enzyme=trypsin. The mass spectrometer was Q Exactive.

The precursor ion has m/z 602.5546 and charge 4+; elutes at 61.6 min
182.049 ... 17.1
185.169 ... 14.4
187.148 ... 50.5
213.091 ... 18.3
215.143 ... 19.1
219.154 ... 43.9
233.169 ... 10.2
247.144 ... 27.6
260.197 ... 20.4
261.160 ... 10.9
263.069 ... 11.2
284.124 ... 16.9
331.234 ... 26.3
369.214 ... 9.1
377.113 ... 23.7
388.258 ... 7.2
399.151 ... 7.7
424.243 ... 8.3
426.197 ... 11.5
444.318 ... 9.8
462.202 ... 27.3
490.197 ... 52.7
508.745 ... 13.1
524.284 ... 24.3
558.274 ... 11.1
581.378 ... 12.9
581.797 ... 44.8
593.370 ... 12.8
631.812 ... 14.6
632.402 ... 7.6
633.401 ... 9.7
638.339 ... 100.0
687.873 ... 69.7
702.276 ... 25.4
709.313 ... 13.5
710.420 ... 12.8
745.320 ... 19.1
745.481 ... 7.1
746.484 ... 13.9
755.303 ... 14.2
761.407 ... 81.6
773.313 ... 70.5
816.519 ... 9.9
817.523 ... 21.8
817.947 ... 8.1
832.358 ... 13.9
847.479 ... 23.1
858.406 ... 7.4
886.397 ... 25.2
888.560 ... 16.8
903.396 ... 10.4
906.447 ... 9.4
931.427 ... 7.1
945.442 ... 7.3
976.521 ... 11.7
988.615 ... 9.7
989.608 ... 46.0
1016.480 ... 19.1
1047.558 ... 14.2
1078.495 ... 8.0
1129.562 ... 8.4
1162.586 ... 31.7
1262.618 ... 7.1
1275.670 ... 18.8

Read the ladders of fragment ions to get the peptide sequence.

With a charge of 4+, the precursor at m/z 602.5546 amounts to 2406.189 Da as a neutral molecule.

y ladder as read from the C-terminus, with water plus a proton (19.018) as the base:
y2 260.197: +241.179 = a gap that fits K + L/I (order open)
y3 331.234: +71.037 = A
y4 444.318: +113.084 = L/I
y5 581.378: +137.060 = H
y6 710.420: +129.042 = E
y7 847.479: +137.059 = H
y8 976.521: +129.042 = E
y9 1047.558: +71.037 = A
y10 1162.586: +115.028 = D
y11 1275.670: +113.084 = L/I
MH+ minus the last y ion: 1131.53 = a stretch of undetermined residues

b ions: N-terminus first, starting mass one proton (1.007):
b2 263.069: +262.062 = a gap that fits D + M(+15.99), or M + M (order open)
b? 377.113: +114.044 = maybe N, or G + G
b? 490.197: +113.084 = L/I
b? 702.276: +212.079 = a gap that fits D + P (order open)
b? 773.313: +71.037 = A
b? 886.397: +113.084 = L/I

The complement of y 1275.670 lies 246.14 from b 886.397: a gap that fits F + V (order open)

Sequence with mass gaps: [262.062 Da][114.044 Da]L[212.079 Da]AL[246.14 Da]LDAEHEHLA[241.179 Da]. Read L as L or I.

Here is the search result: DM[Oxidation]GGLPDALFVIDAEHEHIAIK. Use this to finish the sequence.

The gap of 262.062 is DM[Oxidation], calculated 262.062.
The gap of 114.044 is GG, calculated 114.043.
The gap of 212.079 is PD, calculated 212.080.
The gap of 246.14 is FV, calculated 246.137.
The gap of 241.179 is IK, calculated 241.179.
Its calculated mass is 2406.189 Da, and the precursor gives 2406.189.

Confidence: firm, 99%
Annotation: 213.091 int. PD | 219.154 int. FV-CO | 233.169 int. LF-CO | 247.144 int. FV | 260.197 y2 | 261.160 int. LF | 263.069 b2 | 284.124 int. PDA | 331.234 y3 | 377.113 b4 | 424.243 y7^2+ | 426.197 b5-CH4SO | 444.318 y4 | 462.202 a5 | 490.197 b5 | 524.284 y9^2+ | 581.378 y5 | 581.797 y10^2+ | 638.339 y11^2+ | 687.873 y12^2+ | 702.276 b7 | 709.313 b8-CH4SO | 710.420 y6 | 745.320 a8 | 755.303 b8-H2O | 761.407 y13^2+ | 773.313 b8 | 817.947 y14^2+ | 847.479 y7 | 858.406 a9 | 886.397 b9 | 976.521 y8 | 1047.558 y9 | 1162.586 y10 | 1275.670 y11